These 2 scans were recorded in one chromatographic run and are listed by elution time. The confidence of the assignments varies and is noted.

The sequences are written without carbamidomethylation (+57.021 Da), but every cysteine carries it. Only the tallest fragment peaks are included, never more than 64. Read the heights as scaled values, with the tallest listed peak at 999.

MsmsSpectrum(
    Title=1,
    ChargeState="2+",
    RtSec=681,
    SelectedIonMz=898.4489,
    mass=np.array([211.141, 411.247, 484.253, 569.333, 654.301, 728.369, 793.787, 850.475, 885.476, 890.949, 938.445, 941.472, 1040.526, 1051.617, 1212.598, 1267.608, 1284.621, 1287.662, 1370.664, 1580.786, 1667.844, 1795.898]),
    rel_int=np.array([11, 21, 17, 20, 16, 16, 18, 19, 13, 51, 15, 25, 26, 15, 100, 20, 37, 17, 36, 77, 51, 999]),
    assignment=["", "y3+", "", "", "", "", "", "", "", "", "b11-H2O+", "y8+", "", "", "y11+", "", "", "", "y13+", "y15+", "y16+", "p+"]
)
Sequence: GASPLSAGDVTNDLSHVR [high]
PTMs: none
Theoretical neutral mass: 1794.8860 Da
Backbone bonds with an ion: 6 of 17
Observed mass: 1794.883 Da

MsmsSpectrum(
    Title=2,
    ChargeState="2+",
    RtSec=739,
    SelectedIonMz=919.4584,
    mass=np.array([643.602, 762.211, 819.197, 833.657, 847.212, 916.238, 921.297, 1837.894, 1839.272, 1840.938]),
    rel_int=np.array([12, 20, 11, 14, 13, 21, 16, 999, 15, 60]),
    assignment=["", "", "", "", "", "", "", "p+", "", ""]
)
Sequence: AMDEQGKSLDDFLIKQ [low]
Observed mass: 1836.902 Da

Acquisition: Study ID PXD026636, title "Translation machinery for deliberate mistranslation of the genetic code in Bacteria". Sample organism: Escherichia coli. The study examines whether an unusual prolyl-tRNA synthetase isoform (ProRSx) and its tRNA (tRNAProA), found mainly in plant-pathogenic Streptomyces, let cells read GCU alanine codons as proline. A GFP-mCherry reporter protein was purified from Escherichia coli and analysed by mass spectrometry to detect Ala→Pro substitutions. Recorded for this sample: material: affinity-purified GFP-mCherry reporter protein; extract: trypsin and chymotrypsin digest. Digest: trypsin. For these measurements the instrument was timsTOF Pro.